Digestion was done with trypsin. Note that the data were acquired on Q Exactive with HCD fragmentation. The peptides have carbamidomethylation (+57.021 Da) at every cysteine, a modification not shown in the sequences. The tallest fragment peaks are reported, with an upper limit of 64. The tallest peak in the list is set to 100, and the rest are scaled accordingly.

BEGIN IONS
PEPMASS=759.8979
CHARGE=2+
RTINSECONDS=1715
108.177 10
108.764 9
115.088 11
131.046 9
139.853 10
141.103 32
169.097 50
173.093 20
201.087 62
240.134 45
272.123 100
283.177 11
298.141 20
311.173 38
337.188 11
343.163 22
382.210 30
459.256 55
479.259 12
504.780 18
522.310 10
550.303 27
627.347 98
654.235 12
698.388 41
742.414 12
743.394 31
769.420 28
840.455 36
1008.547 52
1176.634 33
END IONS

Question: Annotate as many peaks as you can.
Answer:
y5	459.256
y7	627.347
y8	698.388
y9	769.420
y10	840.455
y12	1008.547
y12^2	504.780
y14	1176.634
b2	201.087
b3	272.123
b4	343.163
a2	173.093
int(AP-28)	141.103
int(AP)	169.097
int(AAP)	240.134
int(AAPA)	311.173
int(APAP)	337.188
int(PAAAA)	382.210
int(PAPAAA)	479.259

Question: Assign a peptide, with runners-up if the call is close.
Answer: AEAAPAPAAAAPAPSGAK
Conf.: very strong